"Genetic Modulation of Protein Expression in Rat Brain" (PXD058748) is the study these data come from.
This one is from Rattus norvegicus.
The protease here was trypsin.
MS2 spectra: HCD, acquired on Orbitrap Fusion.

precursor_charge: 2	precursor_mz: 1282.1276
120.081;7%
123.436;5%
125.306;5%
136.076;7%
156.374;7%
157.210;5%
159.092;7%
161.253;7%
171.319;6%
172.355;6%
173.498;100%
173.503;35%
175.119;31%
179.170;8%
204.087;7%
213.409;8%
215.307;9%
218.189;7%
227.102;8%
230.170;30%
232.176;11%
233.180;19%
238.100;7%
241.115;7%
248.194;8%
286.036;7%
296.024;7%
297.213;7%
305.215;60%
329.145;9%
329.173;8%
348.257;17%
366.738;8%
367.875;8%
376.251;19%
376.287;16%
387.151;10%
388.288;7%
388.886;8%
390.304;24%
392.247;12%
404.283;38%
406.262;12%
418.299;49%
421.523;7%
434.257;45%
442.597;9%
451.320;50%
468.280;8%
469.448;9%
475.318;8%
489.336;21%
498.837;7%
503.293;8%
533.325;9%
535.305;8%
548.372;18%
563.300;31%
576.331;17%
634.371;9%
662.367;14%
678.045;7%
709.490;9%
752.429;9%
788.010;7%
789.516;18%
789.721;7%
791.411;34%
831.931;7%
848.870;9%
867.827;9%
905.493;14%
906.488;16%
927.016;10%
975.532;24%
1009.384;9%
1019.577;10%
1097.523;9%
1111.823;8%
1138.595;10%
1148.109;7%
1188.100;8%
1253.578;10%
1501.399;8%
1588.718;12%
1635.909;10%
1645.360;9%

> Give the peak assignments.
- immonium F, 120.08
- immonium Y, 136.08
- y1, 175.12
- whole tag, 305.22
- internal-QEA, 329.15
- a1, 406.26
- b1, 434.26
- y4, 503.29
- a2, 535.31
- b2, 563.30
- a3, 634.37
- b3, 662.37
- b4, 791.41
- b6, 975.53
- y9, 1097.52
- b7, 1138.60
- y13, 1588.72

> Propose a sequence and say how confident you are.
[+304.2071]-EEVELAYQEAMFNMATLNR (confidence 99%)